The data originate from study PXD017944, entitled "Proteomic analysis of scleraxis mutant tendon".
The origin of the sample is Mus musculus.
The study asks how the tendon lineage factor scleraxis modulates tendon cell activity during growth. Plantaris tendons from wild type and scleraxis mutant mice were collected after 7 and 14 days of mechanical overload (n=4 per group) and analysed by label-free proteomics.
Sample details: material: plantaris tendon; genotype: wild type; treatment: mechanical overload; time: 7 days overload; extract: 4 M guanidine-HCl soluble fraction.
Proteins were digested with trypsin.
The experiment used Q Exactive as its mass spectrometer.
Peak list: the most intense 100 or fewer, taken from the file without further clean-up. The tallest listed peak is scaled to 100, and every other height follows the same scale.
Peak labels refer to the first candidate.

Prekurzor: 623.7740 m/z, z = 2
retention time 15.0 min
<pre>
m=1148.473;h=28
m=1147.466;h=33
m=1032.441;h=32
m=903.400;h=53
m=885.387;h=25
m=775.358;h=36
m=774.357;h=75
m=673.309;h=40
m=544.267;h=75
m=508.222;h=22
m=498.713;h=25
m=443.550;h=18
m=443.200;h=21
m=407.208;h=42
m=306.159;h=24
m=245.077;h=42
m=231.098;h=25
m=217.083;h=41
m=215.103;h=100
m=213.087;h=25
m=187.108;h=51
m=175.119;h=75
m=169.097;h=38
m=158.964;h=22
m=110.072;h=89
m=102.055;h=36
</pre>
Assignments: 175.12 (y1), 306.16 (y2), 407.21 (y3), 544.27 (y4), 673.31 (y5), 774.36 (y6), 903.40 (y7), 1032.44 (y8), 1147.47 (y9), 215.10 (b2), 885.39 (y7-H2O), 443.20 (y7-H2O++), 187.11 (a2), 213.09 (int. ET-H2O), 217.08 (int. DE-CO), 231.10 (int. ET), 245.08 (int. DE), 102.06 (Imm-E), 110.07 (Imm-H), 775.36 (y6 iso1), 1148.47 (y9 iso1)
Top hit: VDEETEHTMR
ID confidence: high, 99%
PTMs: none
Mass error: +3.1 ppm
Share of listed intensity explained: 89%
Protein's organism: Mus musculus
Order taken from the database: none